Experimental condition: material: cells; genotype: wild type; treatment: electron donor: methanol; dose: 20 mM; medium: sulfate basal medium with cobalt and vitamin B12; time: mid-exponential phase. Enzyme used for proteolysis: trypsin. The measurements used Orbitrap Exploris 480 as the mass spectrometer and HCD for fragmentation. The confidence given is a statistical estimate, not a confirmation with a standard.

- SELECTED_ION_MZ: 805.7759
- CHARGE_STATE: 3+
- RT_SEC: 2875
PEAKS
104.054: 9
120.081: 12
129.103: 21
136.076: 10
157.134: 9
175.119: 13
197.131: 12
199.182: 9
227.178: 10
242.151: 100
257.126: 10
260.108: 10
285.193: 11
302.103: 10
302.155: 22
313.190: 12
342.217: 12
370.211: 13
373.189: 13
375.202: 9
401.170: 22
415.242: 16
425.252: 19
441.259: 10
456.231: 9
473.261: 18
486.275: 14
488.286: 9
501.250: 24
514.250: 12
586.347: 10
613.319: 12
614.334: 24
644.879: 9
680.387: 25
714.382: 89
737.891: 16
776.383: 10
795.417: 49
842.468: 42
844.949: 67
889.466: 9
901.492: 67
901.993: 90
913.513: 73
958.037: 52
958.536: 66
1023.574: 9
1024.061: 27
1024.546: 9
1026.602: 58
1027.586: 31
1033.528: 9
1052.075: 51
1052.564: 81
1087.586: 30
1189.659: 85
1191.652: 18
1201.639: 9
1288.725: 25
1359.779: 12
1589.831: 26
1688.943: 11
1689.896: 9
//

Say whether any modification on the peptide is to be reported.
None to report.

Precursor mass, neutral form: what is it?
Applying (m/z − 1.00728) × 3 yields 2414.306 Da.

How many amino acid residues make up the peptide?
Residues: 23.

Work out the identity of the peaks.
175.119 -> y1 | 375.202 -> y3 | 488.286 -> y4 | 714.382 -> y6 | 842.468 -> y7 | 913.513 -> y8 | 1026.602 -> y9 | 1189.659 -> y10 | 1288.725 -> y11 | 644.879 -> y11^2+ | 1359.779 -> y12 | 680.387 -> y12^2+ | 737.891 -> y13^2+ | 1589.831 -> y14 | 795.417 -> y14^2+ | 844.949 -> y15^2+ | 901.492 -> y16^2+ | 958.037 -> y17^2+ | 1052.075 -> y19^2+ | 1087.586 -> y20^2+ | 242.151 -> b3 | 313.190 -> b4 | 370.211 -> b5 | 501.250 -> b6 | 614.334 -> b7 | 285.193 -> a4 | 342.217 -> a5 | 199.182 -> internal LL-CO | 227.178 -> internal LL | 260.108 -> internal AGM | 302.155 -> internal GML | 401.170 -> internal VDDA | 415.242 -> internal GMLL | 104.054 -> M immonium | 136.076 -> Y immonium | 901.993 -> y16^2+ isotope | 958.536 -> y17^2+ isotope

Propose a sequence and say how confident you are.
GALAGMLLVDDAVYLAKPEIAER
Estimated confidence: 0.99

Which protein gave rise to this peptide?
Peroxiredoxin (C3Y92_03355, A0A4P6HKD5, Solidesulfovibrio carbinolicus), residues 32 to 54.

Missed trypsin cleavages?
None.

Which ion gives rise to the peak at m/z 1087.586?
At m/z 1087.586: y20^2+, corresponding to the last 20 residues (AGMLLVDDAVYLAKPEIAER), charge 2+.

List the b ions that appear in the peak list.
b3, b4, b5, b6 and b7.